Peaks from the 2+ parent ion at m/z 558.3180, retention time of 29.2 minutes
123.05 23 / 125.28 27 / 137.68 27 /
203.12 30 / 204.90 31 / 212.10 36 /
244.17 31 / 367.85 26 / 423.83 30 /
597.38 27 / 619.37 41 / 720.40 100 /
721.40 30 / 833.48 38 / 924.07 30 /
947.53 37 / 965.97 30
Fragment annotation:
y6 619.37
y7 720.40
y8 833.48
y9 947.53
Interpretation: APNLTAQAAPR[+6.0201]
Confidence: 90%
PTMs: a heavy SILAC label on R11
Calculated mass: 1114.6190 Da
Cleavages seen: 4 of 10
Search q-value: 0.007
Source protein: N-alpha-acetyltransferase 80 (NAA80, Q93015)
Position in protein: 224-234
Precursor neutral mass: 1114.621 Da
Order not shown by the fragments: A1-P2, A6-R11

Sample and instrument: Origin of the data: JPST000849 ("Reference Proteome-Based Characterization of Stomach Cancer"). Sample species: Homo sapiens. Peptides were generated by digestion with trypsin. The measurements used Q Exactive as the mass spectrometer and HCD for fragmentation.